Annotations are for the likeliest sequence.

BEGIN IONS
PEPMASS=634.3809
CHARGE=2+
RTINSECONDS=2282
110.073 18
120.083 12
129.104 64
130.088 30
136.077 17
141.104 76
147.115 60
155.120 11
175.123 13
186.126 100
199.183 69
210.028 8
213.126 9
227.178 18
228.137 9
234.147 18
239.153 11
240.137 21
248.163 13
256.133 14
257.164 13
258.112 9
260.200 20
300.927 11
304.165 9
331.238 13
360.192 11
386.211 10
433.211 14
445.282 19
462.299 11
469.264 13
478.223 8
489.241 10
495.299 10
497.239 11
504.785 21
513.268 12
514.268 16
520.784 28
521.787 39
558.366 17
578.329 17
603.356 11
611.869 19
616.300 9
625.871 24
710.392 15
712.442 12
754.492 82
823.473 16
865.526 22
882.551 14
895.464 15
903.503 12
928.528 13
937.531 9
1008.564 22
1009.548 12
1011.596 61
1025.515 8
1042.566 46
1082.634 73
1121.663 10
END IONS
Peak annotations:
186.126 → b1
754.492 → y7
1082.634 → y10
129.104 → y1-H2O
1011.596 → y9
147.115 → y1
130.088 → y1-NH3
625.871 → precursor-NH3++
865.526 → y8-NH3
1008.564 → b9
240.137 → b2-NH3
504.785 → b9++
260.200 → y2
445.282 → y4
558.366 → y5
514.268 → b4
823.473 → b7
710.392 → b6
882.551 → y8
469.264 → b8++
257.164 → b2
331.238 → y3
497.239 → b4-NH3
239.153 → b2-H2O
495.299 → int PVLNA
386.211 → b3
228.137 → int LN
258.112 → int EQ
Interpretation: (cam)-KAEQPVLNALK
Confidence in the match: low
Other contenders: K(cam)AEQPVLNALK [very low]
Neutral mass: 1266.747 Da

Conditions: Conditions of this sample: material: bacterial cells; medium: meat simulation medium; time: exponential growth phase. Proteins were proteolysed with trypsin. MS/MS on Q Exactive HF-X, fragmentation by HCD.